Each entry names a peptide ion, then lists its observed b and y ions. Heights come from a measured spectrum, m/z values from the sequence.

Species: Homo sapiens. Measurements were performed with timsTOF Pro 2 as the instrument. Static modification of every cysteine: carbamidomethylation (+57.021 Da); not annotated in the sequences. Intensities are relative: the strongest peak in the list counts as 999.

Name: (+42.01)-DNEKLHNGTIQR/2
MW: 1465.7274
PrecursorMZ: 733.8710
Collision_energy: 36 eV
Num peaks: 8
303.178 204 y2
529.225 151 b4
642.309 320 b5
688.374 999 y6
779.368 119 b6
825.433 338 y7
938.517 76 y8
1292.623 111 b11

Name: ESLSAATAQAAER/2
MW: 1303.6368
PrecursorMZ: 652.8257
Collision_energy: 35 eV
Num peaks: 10
446.236 112 y4
574.294 224 y5
645.331 632 y6
746.379 500 y7
817.416 703 y8
888.453 428 y9
975.485 999 y10
1001.490 112 b11
1088.569 347 y11
1175.601 214 y12

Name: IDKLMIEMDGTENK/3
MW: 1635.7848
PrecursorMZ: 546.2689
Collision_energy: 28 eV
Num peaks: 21
246.127 54 y4 2+
261.156 366 y2
301.173 361 b5 2+
357.213 180 b3
357.715 253 b6 2+
390.198 234 y3
397.671 112 y7 2+
422.236 97 b7 2+
470.297 249 b4
491.246 127 y4
548.267 395 y5
601.338 258 b5
663.294 999 y6
704.844 156 y12 2+
714.422 283 b6
794.335 361 y7
843.464 156 b7
923.378 336 y8
1036.462 49 y9
1167.502 156 y10
1280.586 54 y11

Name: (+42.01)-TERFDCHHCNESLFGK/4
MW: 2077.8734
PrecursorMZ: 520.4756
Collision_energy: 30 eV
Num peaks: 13
147.113 999 y1
204.134 111 y2
351.203 461 y3
426.171 546 b6 2+
429.209 324 b3
464.287 205 y4
551.319 384 y5
563.230 265 b8 2+
691.305 282 b5
700.267 376 b10 2+
764.788 623 b11 2+
851.335 282 b6
988.394 384 b7